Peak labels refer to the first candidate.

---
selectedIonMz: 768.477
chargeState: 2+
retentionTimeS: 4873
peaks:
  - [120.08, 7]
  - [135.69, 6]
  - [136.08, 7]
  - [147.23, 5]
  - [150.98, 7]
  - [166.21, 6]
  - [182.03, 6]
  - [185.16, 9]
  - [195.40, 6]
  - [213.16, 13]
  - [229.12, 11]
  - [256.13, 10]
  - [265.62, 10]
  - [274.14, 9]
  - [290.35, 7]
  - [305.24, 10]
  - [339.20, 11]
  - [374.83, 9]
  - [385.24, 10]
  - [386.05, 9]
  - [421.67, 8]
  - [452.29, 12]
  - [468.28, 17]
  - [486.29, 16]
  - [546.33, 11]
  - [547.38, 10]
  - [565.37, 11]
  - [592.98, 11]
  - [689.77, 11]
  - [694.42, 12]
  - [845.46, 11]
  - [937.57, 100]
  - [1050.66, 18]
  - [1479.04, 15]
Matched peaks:
- a2, 185.16
- b2, 213.16
- internal-TTA-H2O, 256.13
- internal-TTA, 274.14
- internal-AIPG, 339.20
- internal-PGALI, 452.29
- b5-H2O, 468.28
- b5, 486.29
- internal-PGALII, 565.37
- b10, 937.57
- b11, 1050.66
Interpretation: VITTAIPGALIIEPK
P(correct): 90%
Molecular formula: C72H126N16O20; Theoretical neutral mass: 1534.9334 Da; Matched intensity: 52%; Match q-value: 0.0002; Protein: dTDP-4-dehydrorhamnose 3,5-epimerase (THSYN_05900, A0A2K8U4M0)

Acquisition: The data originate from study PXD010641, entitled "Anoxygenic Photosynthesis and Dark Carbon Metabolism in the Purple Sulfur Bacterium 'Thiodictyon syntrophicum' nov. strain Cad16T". The sample is from Candidatus Thiodictyon syntrophicum str. Cad16. Cell pellets lysed in sodium deoxycholate, sonicated, digested with iST kit; nanoLC C18 column, Q Exactive DDA, label-free quantification with MaxQuant. Experimental condition: strain: Cad16T; genome: GCA_002813775.1; material: cells from in situ dialysis bag culture; medium: autotrophic Pfennig's medium II; setting: Lake Cadagno chemocline, in situ. Digestion protease: trypsin. MS/MS on Q Exactive, fragmentation by HCD.